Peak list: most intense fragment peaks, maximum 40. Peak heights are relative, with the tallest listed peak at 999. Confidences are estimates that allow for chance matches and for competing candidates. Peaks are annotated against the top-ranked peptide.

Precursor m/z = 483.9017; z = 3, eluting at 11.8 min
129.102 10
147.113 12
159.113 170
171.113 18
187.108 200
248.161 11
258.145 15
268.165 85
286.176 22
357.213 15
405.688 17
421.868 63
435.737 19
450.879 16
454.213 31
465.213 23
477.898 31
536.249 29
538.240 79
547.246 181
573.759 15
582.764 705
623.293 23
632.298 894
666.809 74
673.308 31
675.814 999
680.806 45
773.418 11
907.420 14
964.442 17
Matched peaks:
675.814 → y13^2
632.298 → y12^2
582.764 → y11^2
187.108 → b2
547.246 → y10^2
159.113 → a2
268.165 → b3-H2O
538.240 → y10-H2O^2
666.809 → y13-H2O^2
421.868 → y12^3
673.308 → y6
477.898 → precursor-H2O^3
454.213 → y8^2
536.249 → y5
623.293 → y12-H2O^2
465.213 → y4
286.176 → b3
171.113 → int(VA)
405.688 → y7^2
964.442 → y9
450.879 → y13^3
573.759 → y11-H2O^2
258.145 → int(SVA)
357.213 → b4
907.420 → y8
147.113 → y1
248.161 → y2
129.102 → y1-H2O
Peptide matches:
- VSVAEGPHHAGC[Carbamidomethyl]TK (firm, 99%)
Calculated mass: 1448.6830 Da
Error: +0.2 ppm
Bonds covered: 12 of 13
Measured neutral mass: 1448.683 Da
Order taken from the database: G11-C12

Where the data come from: Sample conditions: run type: standard. Acquired with HCD fragmentation. Source: synthetic peptides.